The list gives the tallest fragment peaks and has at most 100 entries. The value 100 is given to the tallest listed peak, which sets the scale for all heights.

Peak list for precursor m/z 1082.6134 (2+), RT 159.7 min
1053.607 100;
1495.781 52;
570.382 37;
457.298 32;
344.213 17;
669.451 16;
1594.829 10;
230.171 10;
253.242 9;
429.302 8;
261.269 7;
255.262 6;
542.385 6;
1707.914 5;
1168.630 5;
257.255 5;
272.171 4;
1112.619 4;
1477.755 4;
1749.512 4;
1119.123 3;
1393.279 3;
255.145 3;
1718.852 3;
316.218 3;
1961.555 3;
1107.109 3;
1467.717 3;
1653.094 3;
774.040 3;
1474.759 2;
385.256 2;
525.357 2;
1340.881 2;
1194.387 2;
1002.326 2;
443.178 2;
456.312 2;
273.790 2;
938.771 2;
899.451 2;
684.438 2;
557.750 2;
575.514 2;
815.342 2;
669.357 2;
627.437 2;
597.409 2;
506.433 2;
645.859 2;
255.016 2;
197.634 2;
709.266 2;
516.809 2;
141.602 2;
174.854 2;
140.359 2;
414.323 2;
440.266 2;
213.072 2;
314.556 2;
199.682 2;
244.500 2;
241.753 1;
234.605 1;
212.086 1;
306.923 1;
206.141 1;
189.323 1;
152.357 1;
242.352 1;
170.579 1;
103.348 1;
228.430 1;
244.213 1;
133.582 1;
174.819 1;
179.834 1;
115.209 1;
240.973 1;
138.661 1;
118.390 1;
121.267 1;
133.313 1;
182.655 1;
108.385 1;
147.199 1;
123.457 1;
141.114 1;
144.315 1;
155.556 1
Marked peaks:
* 272.171 = y2
* 385.256 = y3
* 597.409 = y5
* 684.438 = y6
* 1053.607 = y10
* 1168.630 = y11
* 1495.781 = y14
* 344.213 = b1
* 457.298 = b2
* 570.382 = b3
* 669.451 = b4
* 255.145 = y2-NH3
* 1477.755 = y14-H2O
* 440.266 = b2-NH3
* 316.218 = a1
* 429.302 = a2
* 542.385 = a3
* 443.178 = PTED internal
* 230.171 = tag ion
ID: (+229.16)-NLIVPTEDPSGQSIVLPR
Probability: 99%
Modifications: a TMT 6/10/11-plex tag on the N-terminus | Theoretical neutral mass: 2163.2102 Da | Mass error: +0.9 ppm | Share of listed intensity explained: 65% | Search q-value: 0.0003 | Species: Mytilus galloprovincialis | Residues whose order the peaks leave open: P5-E7, P9-Q12, I14-V15, P17-R18

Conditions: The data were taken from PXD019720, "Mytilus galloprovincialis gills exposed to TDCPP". organism=Mytilus galloprovincialis. Experimental condition: run type: fraction series; material: gills; mixed conditions: control, solvent control (acetone) and TDCPP 10 µg/L at 7 and 28 days; extract: high pH reversed-phase peptide fraction; fraction: fraction 5. Peptides were produced with trypsin as the protease. The instrument in this experiment was LTQ Orbitrap Elite.